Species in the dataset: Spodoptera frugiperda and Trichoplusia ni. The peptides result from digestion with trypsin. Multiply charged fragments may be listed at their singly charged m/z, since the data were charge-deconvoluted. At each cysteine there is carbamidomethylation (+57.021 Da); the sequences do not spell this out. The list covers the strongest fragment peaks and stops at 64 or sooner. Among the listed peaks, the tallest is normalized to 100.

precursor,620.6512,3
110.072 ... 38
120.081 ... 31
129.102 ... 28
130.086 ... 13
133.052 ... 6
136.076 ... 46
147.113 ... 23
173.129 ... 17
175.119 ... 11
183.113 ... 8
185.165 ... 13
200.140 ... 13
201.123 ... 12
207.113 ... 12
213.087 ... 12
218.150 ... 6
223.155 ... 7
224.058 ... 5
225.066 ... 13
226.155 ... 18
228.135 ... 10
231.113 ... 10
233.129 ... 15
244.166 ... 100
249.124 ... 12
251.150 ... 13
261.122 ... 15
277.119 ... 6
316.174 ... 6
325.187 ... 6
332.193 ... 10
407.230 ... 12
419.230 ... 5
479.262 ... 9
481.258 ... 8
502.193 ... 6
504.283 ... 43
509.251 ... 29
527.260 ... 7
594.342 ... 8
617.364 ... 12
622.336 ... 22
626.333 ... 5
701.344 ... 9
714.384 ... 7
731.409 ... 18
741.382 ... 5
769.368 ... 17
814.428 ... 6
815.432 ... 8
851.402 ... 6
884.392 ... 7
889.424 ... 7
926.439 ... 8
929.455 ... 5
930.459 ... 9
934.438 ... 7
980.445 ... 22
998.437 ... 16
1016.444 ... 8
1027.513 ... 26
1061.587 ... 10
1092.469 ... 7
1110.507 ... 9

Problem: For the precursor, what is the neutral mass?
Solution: 1858.932 Da, the result of (m/z minus 1.00728) times 3.

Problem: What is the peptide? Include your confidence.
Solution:
1. EFIHIM[Oxidation]DNLNLPYPK | 0.99

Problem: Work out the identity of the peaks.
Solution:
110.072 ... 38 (imm. H)
120.081 ... 31 (imm. F)
129.102 ... 28 (y1-H2O)
130.086 ... 13 (y1-NH3)
133.052 ... 6 (unassigned)
136.076 ... 46 (imm. Y)
147.113 ... 23 (y1)
173.129 ... 17 (unassigned)
175.119 ... 11 (unassigned)
183.113 ... 8 (unassigned)
185.165 ... 13 (unassigned)
200.140 ... 13 (NL-CO internal)
201.123 ... 12 (unassigned)
207.113 ... 12 (unassigned)
213.087 ... 12 (unassigned)
218.150 ... 6 (unassigned)
223.155 ... 7 (IH-CO internal)
224.058 ... 5 (unassigned)
225.066 ... 13 (unassigned)
226.155 ... 18 (y2-H2O)
228.135 ... 10 (NL internal)
231.113 ... 10 (unassigned)
233.129 ... 15 (PY-CO internal)
244.166 ... 100 (y2)
249.124 ... 12 (a2)
251.150 ... 13 (IH internal)
261.122 ... 15 (PY internal)
277.119 ... 6 (b2)
316.174 ... 6 (unassigned)
325.187 ... 6 (NLP internal)
332.193 ... 10 (unassigned)
407.230 ... 12 (y3)
419.230 ... 5 (unassigned)
479.262 ... 9 (unassigned)
481.258 ... 8 (unassigned)
502.193 ... 6 (unassigned)
504.283 ... 43 (y4)
509.251 ... 29 (b4-H2O)
527.260 ... 7 (b4)
594.342 ... 8 (unassigned)
617.364 ... 12 (y5)
622.336 ... 22 (b5-H2O)
626.333 ... 5 (unassigned)
701.344 ... 9 (unassigned)
714.384 ... 7 (y6-NH3)
731.409 ... 18 (y6)
741.382 ... 5 (unassigned)
769.368 ... 17 (b6-H2O)
814.428 ... 6 (unassigned)
815.432 ... 8 (unassigned)
851.402 ... 6 (unassigned)
884.392 ... 7 (b7-H2O)
889.424 ... 7 (unassigned)
926.439 ... 8 (unassigned)
929.455 ... 5 (unassigned)
930.459 ... 9 (unassigned)
934.438 ... 7 (unassigned)
980.445 ... 22 (unassigned)
998.437 ... 16 (b8-H2O)
1016.444 ... 8 (b8)
1027.513 ... 26 (unassigned)
1061.587 ... 10 (unassigned)
1092.469 ... 7 (unassigned)
1110.507 ... 9 (unassigned)

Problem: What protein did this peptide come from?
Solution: Persulfide dioxygenase ETHE1, mitochondrial (LOC118267668, A0A9R0EJC5, Spodoptera frugiperda), residues 237 to 251 (other genes whose proteins hold it: 1).

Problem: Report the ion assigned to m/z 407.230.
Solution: At m/z 407.230: y3, corresponding to the last 3 residues (YPK), charge 1+.

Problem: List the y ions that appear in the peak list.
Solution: y1, y2, y3, y4, y5 and y6.

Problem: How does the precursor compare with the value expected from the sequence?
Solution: Referenced to the computed m/z of 620.6502, the error is +1.6 ppm.